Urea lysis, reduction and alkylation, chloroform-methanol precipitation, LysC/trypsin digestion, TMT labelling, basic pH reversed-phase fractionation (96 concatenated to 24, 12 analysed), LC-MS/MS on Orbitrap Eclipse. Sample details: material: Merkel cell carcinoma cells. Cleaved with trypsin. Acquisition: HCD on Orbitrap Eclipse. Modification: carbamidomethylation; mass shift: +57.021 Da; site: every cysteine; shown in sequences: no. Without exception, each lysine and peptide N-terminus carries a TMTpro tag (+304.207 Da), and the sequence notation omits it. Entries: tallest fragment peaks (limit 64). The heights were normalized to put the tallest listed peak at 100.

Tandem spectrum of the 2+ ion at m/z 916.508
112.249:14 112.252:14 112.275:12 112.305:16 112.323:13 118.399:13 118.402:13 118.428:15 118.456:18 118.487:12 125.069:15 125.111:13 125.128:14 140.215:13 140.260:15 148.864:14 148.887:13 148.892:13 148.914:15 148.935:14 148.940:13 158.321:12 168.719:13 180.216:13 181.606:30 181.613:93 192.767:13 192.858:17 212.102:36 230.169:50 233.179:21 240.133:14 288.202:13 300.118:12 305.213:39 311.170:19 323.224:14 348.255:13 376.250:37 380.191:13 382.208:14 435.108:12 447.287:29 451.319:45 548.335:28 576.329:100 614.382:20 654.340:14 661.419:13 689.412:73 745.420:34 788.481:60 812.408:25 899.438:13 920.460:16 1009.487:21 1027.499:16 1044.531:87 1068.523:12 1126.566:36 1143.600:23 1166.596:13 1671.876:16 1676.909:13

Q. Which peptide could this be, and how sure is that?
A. {"AAEIVPSDMYK": "99%"}

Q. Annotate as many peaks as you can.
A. {"y1": 451.32, "y2": 614.38, "y3": 745.42, "y6": 1044.53, "y7": 1143.60, "b1": 376.25, "b2": 447.29, "b3": 576.33, "b4": 689.41, "b5": 788.48, "y6-17": 1027.50, "y7-17": 1126.57, "a1": 348.26, "a3": 548.34, "a4": 661.42, "int PSD": 300.12, "whole tag": 305.21}

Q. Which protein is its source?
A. DNA ligase 4 (LIG4, P49917), residues 561 to 571.

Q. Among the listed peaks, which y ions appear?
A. y1, y2, y3, y6 and y7.

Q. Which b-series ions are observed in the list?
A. b1, b2, b3, b4 and b5.

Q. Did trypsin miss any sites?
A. Zero missed sites.